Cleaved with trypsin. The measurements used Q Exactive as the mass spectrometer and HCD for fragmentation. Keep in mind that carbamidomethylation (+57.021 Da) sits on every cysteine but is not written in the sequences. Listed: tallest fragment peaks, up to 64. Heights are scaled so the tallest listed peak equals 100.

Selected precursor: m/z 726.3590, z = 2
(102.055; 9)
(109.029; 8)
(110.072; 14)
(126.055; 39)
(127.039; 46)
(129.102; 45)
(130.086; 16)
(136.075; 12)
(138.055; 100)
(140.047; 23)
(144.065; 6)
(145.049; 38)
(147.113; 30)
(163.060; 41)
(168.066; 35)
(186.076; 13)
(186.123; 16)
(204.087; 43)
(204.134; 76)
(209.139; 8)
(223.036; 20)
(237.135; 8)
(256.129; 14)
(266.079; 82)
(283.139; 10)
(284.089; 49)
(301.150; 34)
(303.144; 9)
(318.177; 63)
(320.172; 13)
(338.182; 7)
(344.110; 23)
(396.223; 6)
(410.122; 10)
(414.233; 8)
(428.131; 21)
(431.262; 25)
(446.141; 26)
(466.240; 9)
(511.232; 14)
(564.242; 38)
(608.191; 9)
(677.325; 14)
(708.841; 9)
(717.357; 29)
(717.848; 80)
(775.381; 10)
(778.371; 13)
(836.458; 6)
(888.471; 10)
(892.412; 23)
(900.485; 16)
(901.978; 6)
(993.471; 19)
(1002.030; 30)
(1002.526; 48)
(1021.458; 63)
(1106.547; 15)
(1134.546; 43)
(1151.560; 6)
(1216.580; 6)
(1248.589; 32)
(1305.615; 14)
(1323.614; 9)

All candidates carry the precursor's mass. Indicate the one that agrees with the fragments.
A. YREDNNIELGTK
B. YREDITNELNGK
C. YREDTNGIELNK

B, namely YREDITNELNGK. For the b and y ions, the match counts are 5 for A, 15 for B and 5 for C.

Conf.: almost certain
Fragment ions: 102.055 = imm E, 129.102 = y1-H2O+, 130.086 = y1-NH3+, 136.075 = imm Y, 147.113 = y1+, 186.123 = y2-H2O+, 204.134 = y2+, 301.150 = y3-NH3+, 303.144 = b2-NH3+, 318.177 = y3+, 320.172 = b2+, 414.233 = y4-NH3+, 431.262 = y4+, 511.232 = b8++, 564.242 = b4+, 677.325 = b5+, 717.357 = p-H2O++, 717.848 = p-NH3++, 778.371 = b6+, 888.471 = y8+, 892.412 = b7+, 1021.458 = b8+, 1106.547 = a9+, 1134.546 = b9+, 1248.589 = b10+, 1305.615 = b11+